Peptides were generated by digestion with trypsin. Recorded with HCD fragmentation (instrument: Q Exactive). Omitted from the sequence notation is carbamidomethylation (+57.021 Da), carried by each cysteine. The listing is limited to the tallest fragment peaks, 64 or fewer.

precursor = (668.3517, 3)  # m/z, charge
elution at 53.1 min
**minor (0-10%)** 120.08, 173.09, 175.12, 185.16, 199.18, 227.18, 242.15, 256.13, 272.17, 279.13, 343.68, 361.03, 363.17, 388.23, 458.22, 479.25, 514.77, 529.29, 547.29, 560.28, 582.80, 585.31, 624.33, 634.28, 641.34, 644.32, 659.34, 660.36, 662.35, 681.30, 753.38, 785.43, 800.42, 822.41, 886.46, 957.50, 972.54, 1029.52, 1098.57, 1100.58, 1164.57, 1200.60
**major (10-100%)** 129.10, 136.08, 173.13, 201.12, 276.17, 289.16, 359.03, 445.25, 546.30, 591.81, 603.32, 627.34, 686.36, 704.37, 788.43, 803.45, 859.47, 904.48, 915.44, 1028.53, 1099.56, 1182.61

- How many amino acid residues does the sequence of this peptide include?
  Residues: 21.

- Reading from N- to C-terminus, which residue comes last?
  R = arginine.

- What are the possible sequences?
  KLATDN(deam)GVDLATVTGTGVGGR
Reliability: high, 98%

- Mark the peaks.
  704.37 y8, 603.32 y7, 915.44 b9, 904.48 y10, 445.25 y5, 803.45 y9, 1099.56 b11, 1028.53 b10, 1182.61 b12-18, 686.36 y8-18, 546.30 y6, 591.81 b12-18(2+), 173.13 int TV-28, 201.12 int TV, 289.16 y3, 644.32 b6, 1200.60 b12, 175.12 y1, 585.31 y7-18, 662.35 precursor-18(3+), 800.42 b8, 785.43 y9-18, 886.46 b19(2+), 514.77 b10(2+), 458.22 b9(2+), 641.34 b13-18(2+), 388.23 y4, 957.50 y11-18, 343.68 y8-18(2+), 529.29 b5, 173.09 int AT

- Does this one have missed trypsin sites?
  The peptide has 1, after K1.